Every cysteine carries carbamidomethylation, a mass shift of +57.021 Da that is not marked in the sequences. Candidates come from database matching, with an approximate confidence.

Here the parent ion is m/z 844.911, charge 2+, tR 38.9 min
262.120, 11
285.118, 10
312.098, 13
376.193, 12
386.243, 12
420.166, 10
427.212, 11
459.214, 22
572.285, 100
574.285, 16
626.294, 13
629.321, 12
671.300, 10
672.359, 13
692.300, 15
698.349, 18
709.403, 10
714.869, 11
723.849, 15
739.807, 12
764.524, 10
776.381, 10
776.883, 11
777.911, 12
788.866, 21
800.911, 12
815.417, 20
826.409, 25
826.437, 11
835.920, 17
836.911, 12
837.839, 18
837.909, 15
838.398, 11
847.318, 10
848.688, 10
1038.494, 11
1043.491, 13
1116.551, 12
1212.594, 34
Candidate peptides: {"FNLTGLN[Deamidated]EQVPHYR": "20%", "FNLTGLNEQ[Deamidated]VPHYR": "15%"}
Positional isomers that this scan does not fully resolve.
Measured neutral mass: 1687.807 Da
Fragment matches for the first candidate: 572.285: y(4); 1043.491: y(8); 262.120: b(2); 629.321: b(6)-NH3; 835.920: prec-H2O^2

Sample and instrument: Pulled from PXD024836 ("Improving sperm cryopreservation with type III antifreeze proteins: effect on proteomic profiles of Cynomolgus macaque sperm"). The sample: organism: Macaca fascicularis; material: sperm. Digestion protease: trypsin. Acquisition was done on timsTOF Pro.